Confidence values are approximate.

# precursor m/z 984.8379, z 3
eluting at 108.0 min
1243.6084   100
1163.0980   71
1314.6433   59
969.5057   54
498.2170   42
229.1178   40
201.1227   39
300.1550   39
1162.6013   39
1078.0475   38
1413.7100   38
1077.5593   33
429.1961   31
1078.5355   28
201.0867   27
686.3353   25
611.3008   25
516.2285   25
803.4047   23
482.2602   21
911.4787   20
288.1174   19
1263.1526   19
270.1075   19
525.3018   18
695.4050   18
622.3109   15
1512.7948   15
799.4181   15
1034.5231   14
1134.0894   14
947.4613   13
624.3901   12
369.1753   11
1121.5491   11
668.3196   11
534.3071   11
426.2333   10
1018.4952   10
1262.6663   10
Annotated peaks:
* 534.3071 = y5
* 803.4047 = y8
* 947.4613 = y10
* 1018.4952 = y11
* 1243.6084 = y13
* 622.3109 = y13++
* 1314.6433 = y14
* 1413.7100 = y15
* 1512.7948 = y16
* 969.5057 = y21++
* 1077.5593 = y23++
* 1134.0894 = y24++
* 1162.6013 = y25++
* 1262.6663 = y27++
* 229.1178 = b2
* 300.1550 = b3
* 429.1961 = b4
* 516.2285 = b5
* 686.3353 = b7
* 799.4181 = b8
* 498.2170 = b5-H2O
* 611.3008 = b6-H2O
* 668.3196 = b7-H2O
* 201.1227 = a2
* 201.0867 = int AE
* 270.1075 = int PGD
* 288.1174 = int AES
* 426.2333 = int PSGAL
* 525.3018 = int PSGALV
* 1163.0980 = y25++ iso1
Proposed peptide: DIAESIGLSEPSGALVVAPQAGSPGDKAGMK
Assignment confidence: 0.99
Error: +0.3 ppm | Observed mass: 2951.492 Da | Stretches of unproven order: D1-I2, S9-E10, P11-L15, P19-Q20, G22-S23, P24-D26, K27-K31

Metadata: Proteolysis was carried out with trypsin. Fragmentation: HCD; instrument: Orbitrap Exploris 480.